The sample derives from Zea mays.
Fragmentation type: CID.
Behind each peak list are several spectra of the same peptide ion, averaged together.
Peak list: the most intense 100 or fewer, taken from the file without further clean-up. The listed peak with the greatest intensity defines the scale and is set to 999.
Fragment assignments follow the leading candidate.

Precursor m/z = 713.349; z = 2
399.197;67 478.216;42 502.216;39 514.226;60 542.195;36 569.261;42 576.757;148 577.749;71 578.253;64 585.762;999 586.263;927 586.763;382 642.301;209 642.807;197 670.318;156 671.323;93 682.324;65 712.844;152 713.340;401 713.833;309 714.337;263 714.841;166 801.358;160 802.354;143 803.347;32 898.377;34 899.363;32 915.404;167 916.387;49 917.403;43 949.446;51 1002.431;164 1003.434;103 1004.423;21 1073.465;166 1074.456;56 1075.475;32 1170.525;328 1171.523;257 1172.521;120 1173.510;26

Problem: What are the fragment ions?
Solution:
m/z 399.197: y(3)
m/z 514.226: y(4)
m/z 576.757: y(11)-H2O 2+
m/z 585.762: y(11) 2+
m/z 586.263: y(11) 2+ M+1
m/z 586.763: y(11) 2+ M+2
m/z 642.301: y(12) 2+
m/z 642.807: y(12) 2+ M+1
m/z 670.318: y(6)
m/z 671.323: y(6) M+1
m/z 713.340: p 2+
m/z 713.833: p 2+ M+1
m/z 714.337: p 2+ M+2
m/z 714.841: p 2+ M+3
m/z 801.358: y(7)
m/z 802.354: y(7) M+1
m/z 803.347: y(7) M+2
m/z 898.377: y(8)-NH3
m/z 915.404: y(8)
m/z 1002.431: y(9)
m/z 1003.434: y(9) M+1
m/z 1004.423: y(9) M+2
m/z 1073.465: y(10)
m/z 1074.456: y(10) M+1
m/z 1075.475: y(10) M+2
m/z 1170.525: y(11)
m/z 1171.523: y(11) M+1
m/z 1172.521: y(11) M+2
m/z 1173.510: y(11) M+3

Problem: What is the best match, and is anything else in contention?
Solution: AALPASNMGVDSHR - high

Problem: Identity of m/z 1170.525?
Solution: The peak at m/z 1170.525 is y(11): the last 11 residues (PASNMGVDSHR), charge 1+.

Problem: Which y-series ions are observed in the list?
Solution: y3, y4, y6, y7, y8, y9, y10, y11 and y12.